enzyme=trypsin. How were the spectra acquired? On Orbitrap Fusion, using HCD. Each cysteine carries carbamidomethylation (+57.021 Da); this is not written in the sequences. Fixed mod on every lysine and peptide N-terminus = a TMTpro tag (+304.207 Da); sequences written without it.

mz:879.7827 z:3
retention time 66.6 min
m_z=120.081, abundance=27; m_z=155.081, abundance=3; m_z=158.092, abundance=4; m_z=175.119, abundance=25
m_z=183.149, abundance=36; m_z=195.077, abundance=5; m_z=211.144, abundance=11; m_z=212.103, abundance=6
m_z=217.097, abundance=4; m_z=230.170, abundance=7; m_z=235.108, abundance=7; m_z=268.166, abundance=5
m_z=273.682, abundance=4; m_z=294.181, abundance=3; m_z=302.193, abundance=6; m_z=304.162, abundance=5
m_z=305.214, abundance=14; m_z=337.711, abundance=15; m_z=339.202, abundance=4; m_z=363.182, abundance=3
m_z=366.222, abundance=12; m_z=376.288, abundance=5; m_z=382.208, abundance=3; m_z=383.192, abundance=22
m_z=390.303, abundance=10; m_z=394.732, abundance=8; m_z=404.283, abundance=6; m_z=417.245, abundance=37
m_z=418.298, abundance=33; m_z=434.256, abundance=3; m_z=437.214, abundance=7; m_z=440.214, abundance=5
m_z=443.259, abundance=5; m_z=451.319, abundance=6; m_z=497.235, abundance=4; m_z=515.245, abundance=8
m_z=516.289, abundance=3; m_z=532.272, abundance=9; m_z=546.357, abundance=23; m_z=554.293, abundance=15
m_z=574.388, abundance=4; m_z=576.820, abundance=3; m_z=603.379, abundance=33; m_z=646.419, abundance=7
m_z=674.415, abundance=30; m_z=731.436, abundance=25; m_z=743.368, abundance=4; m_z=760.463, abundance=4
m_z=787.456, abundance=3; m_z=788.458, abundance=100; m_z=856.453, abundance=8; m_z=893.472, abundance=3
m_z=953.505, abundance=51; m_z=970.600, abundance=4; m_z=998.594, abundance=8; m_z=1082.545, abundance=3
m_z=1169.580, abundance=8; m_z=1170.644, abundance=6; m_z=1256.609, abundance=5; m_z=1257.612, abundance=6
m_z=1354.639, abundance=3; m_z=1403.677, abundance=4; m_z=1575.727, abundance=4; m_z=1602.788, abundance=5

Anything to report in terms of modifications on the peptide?
Reportable modification: yes; oxidation on M18.

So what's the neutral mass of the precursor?
2636.326 Da, found by subtracting 1.00728 from the m/z and multiplying the difference by 3.

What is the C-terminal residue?
Residue: arginine (R).

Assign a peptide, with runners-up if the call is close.
1. LQGAGGPLGDFSSEPLQM[+15.9949]DLER 90%

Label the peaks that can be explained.
120.081 = imm. F; 155.081 = internal-GP; 158.092 = y1-NH3; 175.119 = y1; 183.149 = internal-PL-CO; 211.144 = internal-PL; 212.103 = internal-GGP; 217.097 = internal-FS-H2O; 235.108 = internal-FS; 268.166 = internal-GPL; 304.162 = y2; 305.214 = whole tag; 339.202 = internal-PLQ; 383.192 = internal-PLGD; 390.303 = a1; 417.245 = y3; 418.298 = b1; 515.245 = y4-NH3; 532.272 = y4; 546.357 = b2; 603.379 = b3; 646.419 = a4; 674.415 = b4; 731.436 = b5; 743.368 = y6-CH4SO; 760.463 = a6; 788.458 = b6; 856.453 = y7-CH4SO; 953.505 = y8-CH4SO; 970.600 = a8; 998.594 = b8; 1082.545 = y9-CH4SO; 1169.580 = y10-CH4SO; 1170.644 = b10; 1256.609 = y11-CH4SO; 1257.612 = y11-CH4SO M+1; 1403.677 = y12-CH4SO; 1575.727 = y14-CH4SO

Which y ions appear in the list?
y1, y2, y3 and y4.

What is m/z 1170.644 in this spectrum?
The signal at m/z 1170.644 is annotated b10: the first 10 residues (LQGAGGPLGD), charge 1+.